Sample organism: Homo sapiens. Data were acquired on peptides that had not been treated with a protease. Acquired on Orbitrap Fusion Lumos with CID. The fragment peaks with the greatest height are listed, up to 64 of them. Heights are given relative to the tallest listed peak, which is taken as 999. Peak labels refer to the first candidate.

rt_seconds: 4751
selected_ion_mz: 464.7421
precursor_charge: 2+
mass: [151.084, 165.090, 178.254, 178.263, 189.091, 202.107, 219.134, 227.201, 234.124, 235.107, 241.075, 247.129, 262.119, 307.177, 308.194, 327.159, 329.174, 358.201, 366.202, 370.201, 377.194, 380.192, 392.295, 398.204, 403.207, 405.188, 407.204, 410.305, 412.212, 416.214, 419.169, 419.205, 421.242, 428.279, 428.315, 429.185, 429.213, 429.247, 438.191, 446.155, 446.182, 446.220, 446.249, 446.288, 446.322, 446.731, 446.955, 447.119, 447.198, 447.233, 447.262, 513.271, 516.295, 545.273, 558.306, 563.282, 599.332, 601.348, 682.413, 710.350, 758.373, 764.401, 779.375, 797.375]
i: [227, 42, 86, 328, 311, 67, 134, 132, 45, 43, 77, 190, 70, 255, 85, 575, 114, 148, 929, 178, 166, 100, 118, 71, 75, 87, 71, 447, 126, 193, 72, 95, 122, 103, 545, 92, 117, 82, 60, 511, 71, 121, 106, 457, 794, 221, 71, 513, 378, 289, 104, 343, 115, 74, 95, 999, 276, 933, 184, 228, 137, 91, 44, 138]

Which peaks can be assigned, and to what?
219.134 = y2 | 366.202 = y3 | 513.271 = y4 | 758.373 = y7 | 416.214 = b5 | 563.282 = b6 | 710.350 = b7 | 797.375 = b8 | 398.204 = b5-H2O | 545.273 = b6-H2O | 779.375 = b8-H2O

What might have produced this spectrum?
AVSSAFFSL 99%

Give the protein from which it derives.
Myb-binding protein 1A (MYBBP1A, Q9BQG0), residues 512 to 520.

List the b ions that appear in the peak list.
b5, b6, b7 and b8.

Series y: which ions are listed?
y2, y3, y4 and y7.